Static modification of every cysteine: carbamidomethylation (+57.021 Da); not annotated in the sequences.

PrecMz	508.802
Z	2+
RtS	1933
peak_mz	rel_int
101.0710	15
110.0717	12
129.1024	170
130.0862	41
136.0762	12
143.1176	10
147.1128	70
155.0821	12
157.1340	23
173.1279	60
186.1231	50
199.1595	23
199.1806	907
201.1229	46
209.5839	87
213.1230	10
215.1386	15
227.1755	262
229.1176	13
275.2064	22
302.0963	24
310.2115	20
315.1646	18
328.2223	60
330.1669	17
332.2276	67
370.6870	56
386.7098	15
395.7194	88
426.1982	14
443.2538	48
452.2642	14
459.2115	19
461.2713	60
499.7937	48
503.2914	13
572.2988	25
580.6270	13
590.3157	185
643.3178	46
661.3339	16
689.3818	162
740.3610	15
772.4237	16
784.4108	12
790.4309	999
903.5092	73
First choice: LITVEEGKK
Confidence: very strong
Next best: none
Share of listed intensity explained: 88%; Cleavages seen: 8 of 8; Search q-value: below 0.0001; Protein: S-ribosylhomocysteine lyase (luxS, A0A3Q8CX78); Protein's organism: Liquorilactobacillus hordei; Precursor neutral mass: 1015.589 Da
Assignments: 147.1128 [y1], 275.2064 [y2], 332.2276 [y3], 461.2713 [y4], 590.3157 [y5], 689.3818 [y6], 790.4309 [y7], 395.7194 [y7^2+], 903.5092 [y8], 452.2642 [y8^2+], 227.1755 [b2], 328.2223 [b3], 129.1024 [y1-H2O], 130.0862 [y1-NH3], 572.2988 [y5-H2O], 772.4237 [y7-H2O], 386.7098 [y7-H2O^2+], 310.2115 [b3-H2O], 199.1806 [a2], 499.7937 [p-H2O^2+], 173.1279 [internal TV-CO], 186.1231 [internal GK], 201.1229 [internal TV], 215.1386 [internal IT], 229.1176 [internal VE], 315.1646 [internal EGK], 330.1669 [internal TVE], 459.2115 [internal TVEE]

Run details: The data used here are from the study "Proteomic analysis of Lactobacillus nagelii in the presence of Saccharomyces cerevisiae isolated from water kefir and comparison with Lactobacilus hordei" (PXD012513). The sample: organism: Liquorilactobacillus hordei; strain: TMW 1.1822; material: whole culture cells; treatment: none (single culture); time: 10 hour; medium: water kefir medium. Digestion was done with trypsin. The measurements used Q Exactive HF as the mass spectrometer and HCD for fragmentation.